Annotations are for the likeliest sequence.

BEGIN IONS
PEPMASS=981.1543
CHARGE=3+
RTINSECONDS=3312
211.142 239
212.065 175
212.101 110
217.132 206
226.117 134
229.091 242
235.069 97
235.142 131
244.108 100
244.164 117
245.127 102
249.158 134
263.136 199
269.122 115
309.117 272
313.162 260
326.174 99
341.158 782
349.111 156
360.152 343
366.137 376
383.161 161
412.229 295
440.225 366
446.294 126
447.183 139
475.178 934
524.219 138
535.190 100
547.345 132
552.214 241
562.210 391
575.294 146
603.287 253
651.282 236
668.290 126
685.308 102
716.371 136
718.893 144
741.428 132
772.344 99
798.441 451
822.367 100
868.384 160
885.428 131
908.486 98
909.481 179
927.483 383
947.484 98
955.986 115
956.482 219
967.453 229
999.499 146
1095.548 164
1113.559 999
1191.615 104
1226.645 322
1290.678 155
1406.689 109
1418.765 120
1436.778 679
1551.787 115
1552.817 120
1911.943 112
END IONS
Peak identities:
211.142 int(PL)
212.065 b2-NH3
212.101 int(NP)
217.132 int(PF-CO)
229.091 b2
235.142 int(VY-CO)
244.108 int(GW)
245.127 int(PF)
263.136 int(VY)
269.122 int(NPG)
309.117 b3-NH3
341.158 int(PGW)
360.152 int(PFD)
366.137 b4-NH3
383.161 b4
440.225 int(PGWV)
446.294 y4
447.183 int(SPFD)
475.178 int(PFDD)
547.345 y5
552.214 b5-NH3
603.287 int(PGWVY)
651.282 b6-NH3
716.371 int(PGWVYI)
718.893 y12²⁺
741.428 y6
798.441 y7
909.481 y8-H2O
927.483 y8
955.986 y16²⁺
956.482 y16²⁺ isotope
999.499 y17²⁺
1095.548 y9-H2O
1113.559 y9
1226.645 y10
1418.765 y12-H2O
1436.778 y12
1551.787 y13
Match: NNPGWVYISPFDDPLIWEGH[Carbamidomethyl]TSLVK, probability 90%
Calculated mass: 2940.4446 Da
Error: -1.2 ppm
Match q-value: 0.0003
Residues the ladder does not order: P3-G4, W5-I8, P10-D12, P14-L15, S22-K25

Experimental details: Runs compare knockout and wild-type samples across two acquisition batches. The later batch pairs liver and lung samples from individual knockout and wild-type animals; the earlier batch splits samples into H and L groups. Sample details: genotype: wild type. Proteolysis: trypsin. Method used for fragmentation: HCD.